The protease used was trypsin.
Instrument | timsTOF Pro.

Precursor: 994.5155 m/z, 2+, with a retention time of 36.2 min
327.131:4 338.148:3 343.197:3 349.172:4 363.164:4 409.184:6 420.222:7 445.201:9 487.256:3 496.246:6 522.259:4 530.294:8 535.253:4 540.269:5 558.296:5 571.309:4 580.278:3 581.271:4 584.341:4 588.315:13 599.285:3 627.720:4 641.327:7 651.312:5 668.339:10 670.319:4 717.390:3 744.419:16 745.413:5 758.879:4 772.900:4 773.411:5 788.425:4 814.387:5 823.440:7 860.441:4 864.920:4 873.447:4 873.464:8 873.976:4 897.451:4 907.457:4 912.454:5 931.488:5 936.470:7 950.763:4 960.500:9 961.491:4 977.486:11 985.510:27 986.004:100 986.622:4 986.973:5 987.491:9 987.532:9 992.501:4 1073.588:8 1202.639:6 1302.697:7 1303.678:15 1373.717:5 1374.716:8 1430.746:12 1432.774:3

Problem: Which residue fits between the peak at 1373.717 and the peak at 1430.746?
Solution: The difference is 57.029, which corresponds to glycine (G), residue mass 57.021.

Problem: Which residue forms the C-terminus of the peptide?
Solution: Lysine, i.e. K.

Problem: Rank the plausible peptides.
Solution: QNTTLGATQLSERPAC[+71.0371]VK (confidence 99%)

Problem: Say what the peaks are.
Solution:
ion	m/z
y3	420.222
y5	588.315
y6	744.419
y7	873.464
y8	960.500
y9	1073.588
y11	1302.697
y12	1373.717
y13	1430.746
b4	445.201
b5	558.296
b3-NH3	327.131
b5-H2O	540.269
b7-H2O	668.339
b9-H2O	897.451
b17-H2O++	912.454
a5	530.294
precursor-H2O++	985.510
precursor-NH3++	986.004
int TQL	343.197
y12 M+1	1374.716

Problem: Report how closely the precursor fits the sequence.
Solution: Calculated m/z 994.5151 implies an error of +0.4 ppm.

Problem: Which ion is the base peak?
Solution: The signal at m/z 986.004 corresponds to precursor-NH3++, namely the whole peptide after loss of ammonia.

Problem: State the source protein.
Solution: Phosphatidylinositol 4-kinase alpha (PI4KA, P42356), residues 1116 to 1133.